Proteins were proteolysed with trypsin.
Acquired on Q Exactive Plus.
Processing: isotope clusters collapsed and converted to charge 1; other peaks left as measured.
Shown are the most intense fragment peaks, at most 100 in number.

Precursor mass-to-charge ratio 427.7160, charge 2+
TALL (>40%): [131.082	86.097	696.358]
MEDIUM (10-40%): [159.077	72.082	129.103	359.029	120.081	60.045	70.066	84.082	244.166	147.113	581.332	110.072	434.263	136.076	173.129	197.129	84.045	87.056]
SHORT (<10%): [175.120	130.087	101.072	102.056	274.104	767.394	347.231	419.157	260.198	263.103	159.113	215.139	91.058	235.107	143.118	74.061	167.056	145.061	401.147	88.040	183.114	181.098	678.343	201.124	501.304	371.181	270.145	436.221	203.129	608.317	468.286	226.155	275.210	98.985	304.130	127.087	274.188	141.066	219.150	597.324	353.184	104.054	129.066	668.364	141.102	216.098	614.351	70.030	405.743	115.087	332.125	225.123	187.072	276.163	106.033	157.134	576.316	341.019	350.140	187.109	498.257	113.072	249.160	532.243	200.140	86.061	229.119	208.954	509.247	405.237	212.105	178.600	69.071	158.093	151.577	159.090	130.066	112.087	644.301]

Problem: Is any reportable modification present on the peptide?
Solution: No, none.

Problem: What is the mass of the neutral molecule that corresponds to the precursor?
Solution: Evaluating 2 × (m/z − 1.00728) gives 853.417 Da.

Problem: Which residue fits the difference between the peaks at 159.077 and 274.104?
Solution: Observed 115.027, residue mass 115.027, matched to aspartate (D).

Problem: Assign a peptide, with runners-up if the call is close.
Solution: SADFSSLK, probability 99%

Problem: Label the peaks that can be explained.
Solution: 60.045 (a1), 84.082 (imm(K-NH3)), 86.097 (imm(L/I)), 88.040 (imm(D)), 120.081 (imm(F)), 129.103 (y1-H2O), 130.087 (y1-NH3), 131.082 (a2), 141.066 (b2-H2O), 147.113 (y1), 159.077 (b2), 173.129 (SL-CO internal), 183.114 (SL-H2O internal), 187.072 (AD internal), 201.124 (SL internal), 235.107 (FS internal), 260.198 (y2), 263.103 (DF internal), 274.104 (b3), 347.231 (y3), 434.263 (y4), 581.332 (y5), 678.343 (y6-H2O), 696.358 (y6), 767.394 (y7)

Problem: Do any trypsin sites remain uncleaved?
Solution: Missed sites: 0.

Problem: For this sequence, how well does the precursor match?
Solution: Computed m/z 427.7164, giving -0.8 ppm error.

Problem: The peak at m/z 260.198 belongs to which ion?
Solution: m/z: 260.198 | Ion: y2 | Description: the last 2 residues (LK), charge 1+